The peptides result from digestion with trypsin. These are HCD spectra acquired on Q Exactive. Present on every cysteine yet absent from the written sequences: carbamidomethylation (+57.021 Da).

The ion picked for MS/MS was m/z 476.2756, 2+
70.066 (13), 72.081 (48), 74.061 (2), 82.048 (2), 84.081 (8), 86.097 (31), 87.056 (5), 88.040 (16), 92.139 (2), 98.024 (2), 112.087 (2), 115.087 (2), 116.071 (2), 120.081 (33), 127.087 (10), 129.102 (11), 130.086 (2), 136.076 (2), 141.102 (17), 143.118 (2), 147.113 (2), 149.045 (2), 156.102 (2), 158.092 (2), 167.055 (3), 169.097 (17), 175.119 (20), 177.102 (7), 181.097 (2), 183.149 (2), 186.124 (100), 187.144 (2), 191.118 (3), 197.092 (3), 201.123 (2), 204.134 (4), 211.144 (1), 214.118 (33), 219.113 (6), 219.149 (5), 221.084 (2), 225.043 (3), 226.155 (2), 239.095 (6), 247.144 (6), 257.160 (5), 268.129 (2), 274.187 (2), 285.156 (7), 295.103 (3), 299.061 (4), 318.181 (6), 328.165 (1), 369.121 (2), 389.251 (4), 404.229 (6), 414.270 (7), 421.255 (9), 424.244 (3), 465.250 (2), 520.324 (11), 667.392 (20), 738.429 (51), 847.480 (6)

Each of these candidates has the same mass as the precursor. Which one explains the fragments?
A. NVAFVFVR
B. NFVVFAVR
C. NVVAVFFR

NVAFVFVR (A).

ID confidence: very high, 99%
Assigned peaks: 72.081 (imm V) | 87.056 (a1) | 112.087 (imm R-NH3) | 120.081 (imm F) | 158.092 (y1-NH3) | 175.119 (y1) | 186.124 (a2) | 191.118 (int. AF-CO) | 197.092 (b2-NH3) | 214.118 (b2) | 219.113 (int. AF) | 219.149 (int. FV-CO) | 247.144 (int. FV) | 257.160 (a3) | 268.129 (b3-NH3) | 274.187 (y2) | 285.156 (b3) | 318.181 (int. VAF) | 404.229 (y3-NH3) | 421.255 (y3) | 465.250 (int. AFVF) | 520.324 (y4) | 667.392 (y5) | 738.429 (y6)